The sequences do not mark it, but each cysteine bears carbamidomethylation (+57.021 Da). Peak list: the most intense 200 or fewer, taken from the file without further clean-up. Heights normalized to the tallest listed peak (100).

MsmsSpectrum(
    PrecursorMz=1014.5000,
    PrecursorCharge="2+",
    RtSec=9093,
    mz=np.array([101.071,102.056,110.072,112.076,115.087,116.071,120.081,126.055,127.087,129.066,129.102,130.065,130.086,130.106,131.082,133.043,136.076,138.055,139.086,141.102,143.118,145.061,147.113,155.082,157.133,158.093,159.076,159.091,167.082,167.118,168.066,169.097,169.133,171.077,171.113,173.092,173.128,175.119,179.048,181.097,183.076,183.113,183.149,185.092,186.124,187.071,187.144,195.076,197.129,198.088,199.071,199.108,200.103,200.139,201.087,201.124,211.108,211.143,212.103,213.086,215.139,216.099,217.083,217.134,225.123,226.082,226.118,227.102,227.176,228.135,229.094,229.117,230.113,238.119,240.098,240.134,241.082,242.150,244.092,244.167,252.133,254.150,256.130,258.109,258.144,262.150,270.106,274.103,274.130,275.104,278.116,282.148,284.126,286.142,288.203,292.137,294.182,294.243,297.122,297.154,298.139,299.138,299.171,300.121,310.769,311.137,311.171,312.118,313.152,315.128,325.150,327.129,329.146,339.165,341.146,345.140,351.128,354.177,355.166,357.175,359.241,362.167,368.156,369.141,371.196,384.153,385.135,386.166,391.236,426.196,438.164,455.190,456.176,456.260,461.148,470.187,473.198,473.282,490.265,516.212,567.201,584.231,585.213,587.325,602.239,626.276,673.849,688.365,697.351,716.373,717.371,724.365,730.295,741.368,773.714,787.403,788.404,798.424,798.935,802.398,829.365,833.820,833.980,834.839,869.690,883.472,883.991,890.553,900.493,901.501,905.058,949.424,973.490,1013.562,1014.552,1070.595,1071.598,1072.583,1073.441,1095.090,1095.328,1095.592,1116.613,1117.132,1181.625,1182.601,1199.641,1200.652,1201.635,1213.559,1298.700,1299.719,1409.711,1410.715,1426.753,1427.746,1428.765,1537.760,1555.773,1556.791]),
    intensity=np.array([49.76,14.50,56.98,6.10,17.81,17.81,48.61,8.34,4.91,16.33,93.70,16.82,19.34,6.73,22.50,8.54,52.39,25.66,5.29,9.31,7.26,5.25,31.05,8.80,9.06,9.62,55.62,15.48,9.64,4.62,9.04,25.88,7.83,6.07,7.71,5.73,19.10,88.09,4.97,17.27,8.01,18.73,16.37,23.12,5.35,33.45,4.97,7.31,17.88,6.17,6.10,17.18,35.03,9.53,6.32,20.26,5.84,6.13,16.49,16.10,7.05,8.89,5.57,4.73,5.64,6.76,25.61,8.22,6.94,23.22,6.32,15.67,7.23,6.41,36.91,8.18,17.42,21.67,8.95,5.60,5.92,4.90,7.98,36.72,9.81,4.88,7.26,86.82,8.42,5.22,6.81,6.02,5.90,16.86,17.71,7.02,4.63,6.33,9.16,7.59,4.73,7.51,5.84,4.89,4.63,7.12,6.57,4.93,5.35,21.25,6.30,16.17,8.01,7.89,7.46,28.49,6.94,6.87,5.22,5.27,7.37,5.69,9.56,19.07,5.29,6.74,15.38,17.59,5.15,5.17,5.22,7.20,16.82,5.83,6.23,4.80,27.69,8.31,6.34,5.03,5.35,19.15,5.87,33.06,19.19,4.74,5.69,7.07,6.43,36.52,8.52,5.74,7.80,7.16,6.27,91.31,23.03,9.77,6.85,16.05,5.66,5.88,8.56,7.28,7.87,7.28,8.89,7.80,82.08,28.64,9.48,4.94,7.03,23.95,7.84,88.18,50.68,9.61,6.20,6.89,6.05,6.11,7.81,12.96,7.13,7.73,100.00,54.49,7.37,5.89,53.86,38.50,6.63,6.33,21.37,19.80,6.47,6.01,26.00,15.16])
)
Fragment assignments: y_11 1199.641; y_7 787.403; y_10 1070.595; y_1 175.119; b_3 274.103; y_8 900.493; b_2 159.076; y_11 M+1 1200.652; y_12 1298.700; y_10 M+1 1071.598; imm. Q 101.071; int. QE-H2O 240.098; int. QE 258.109; y_6 716.373; int. AQ 200.103; int. AD 187.071; y_5 587.325; y_8 M+1 901.501; b_4 345.140; b_5 473.198; int. QV 228.135; y_7 M+1 788.404; a_2 131.082; y_13 1426.753; int. DAQ 315.128; int. VE-CO 201.124; y_13 M+1 1427.746; b_6 602.239; b_6-H2O 584.231; y_2 288.203; int. QEQ 386.166; int. VEG 286.142; b_5-NH3 456.176; b_4-H2O 327.129; int. VE 229.117; imm. E 102.056; y_1-NH3 158.093; int. QEQ-H2O 368.156; int. QV-CO 200.139; int. EN 244.092; int. EN-CO 216.099; y_6 M+1 717.371; y_4 473.282; int. AE-H2O 183.076; int. AQE 329.146; int. EQV-H2O 339.165; b_7 730.295; y_11-NH3 1182.601; int. GL 171.113; y_3 359.241; int. GL-CO 143.118; int. QE-CO 230.113; b_5-H2O 455.190; y_11-H2O 1181.625; int. AQE-H2O 311.137; int. LL 227.176; int. EN-H2O 226.082; int. AE 201.087; int. NN 229.094; b_6-NH3 585.213; int. NAL 299.171; int. VE-H2O 211.108; y_4-NH3 456.260; int. AE-CO 173.092; b_8 829.365; int. EQV 357.175; b_3 M+1 275.104
Match: SADAQEQVEGLLAENNALR
ID confidence: very strong
PTMs: none
Intensity explained: 52%
Backbone bonds with an ion: 16 of 18
From protein: GRIP1-associated protein 1 (GRIPAP1, Q4V328)
Position in protein: 321-339
Taxon: Homo sapiens

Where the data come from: This one is from Homo sapiens. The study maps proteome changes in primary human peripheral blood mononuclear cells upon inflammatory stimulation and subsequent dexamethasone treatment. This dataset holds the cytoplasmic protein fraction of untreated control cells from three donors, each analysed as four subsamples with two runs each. Recorded for this sample: material: peripheral blood mononuclear cells; treatment: untreated control; extract: cytoplasmic proteins; method: LC-MS/MS, Q Exactive. Fragmentation = HCD.